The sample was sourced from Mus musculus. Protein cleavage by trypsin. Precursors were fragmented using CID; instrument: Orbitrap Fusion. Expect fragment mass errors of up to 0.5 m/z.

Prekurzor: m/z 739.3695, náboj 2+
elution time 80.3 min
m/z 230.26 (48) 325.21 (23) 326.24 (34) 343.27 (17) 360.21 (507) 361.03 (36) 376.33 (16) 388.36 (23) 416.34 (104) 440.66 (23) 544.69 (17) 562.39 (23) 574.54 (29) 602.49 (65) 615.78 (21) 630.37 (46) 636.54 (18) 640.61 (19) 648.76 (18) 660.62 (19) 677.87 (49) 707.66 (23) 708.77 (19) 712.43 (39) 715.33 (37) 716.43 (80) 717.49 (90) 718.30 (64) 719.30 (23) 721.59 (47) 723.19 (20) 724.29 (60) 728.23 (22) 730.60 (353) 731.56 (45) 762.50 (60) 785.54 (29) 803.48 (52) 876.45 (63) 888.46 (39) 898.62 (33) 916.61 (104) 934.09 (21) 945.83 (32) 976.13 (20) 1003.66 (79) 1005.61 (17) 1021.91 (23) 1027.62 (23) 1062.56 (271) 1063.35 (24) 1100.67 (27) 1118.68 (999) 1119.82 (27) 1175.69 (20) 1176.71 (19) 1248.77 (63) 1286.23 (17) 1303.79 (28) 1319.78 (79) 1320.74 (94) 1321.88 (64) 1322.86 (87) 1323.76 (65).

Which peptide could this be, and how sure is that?
(+229.16)-WWNSLSDGQR
Certainty: 99%
Lower-ranked matches: none found

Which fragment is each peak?
343.27 -> y(3)-NH3, 360.21 -> y(3), 361.03 -> y(3) isotope, 388.36 -> a(1), 416.34 -> b(1), 562.39 -> y(5), 574.54 -> a(2), 602.49 -> b(2), 716.43 -> b(3), 730.60 -> precursor-H2O^2+, 762.50 -> y(7), 785.54 -> b(4)-H2O, 803.48 -> b(4), 876.45 -> y(8), 898.62 -> b(5)-H2O, 916.61 -> b(5), 1003.66 -> b(6), 1062.56 -> y(9), 1100.67 -> b(7)-H2O, 1118.68 -> b(7), 1119.82 -> b(7) isotope, 1175.69 -> b(8), 1176.71 -> b(8) isotope, 1303.79 -> b(9)

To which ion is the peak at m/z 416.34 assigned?
m/z: 416.34 | Ion: b(1) | Description: the first residue (W), charge 1+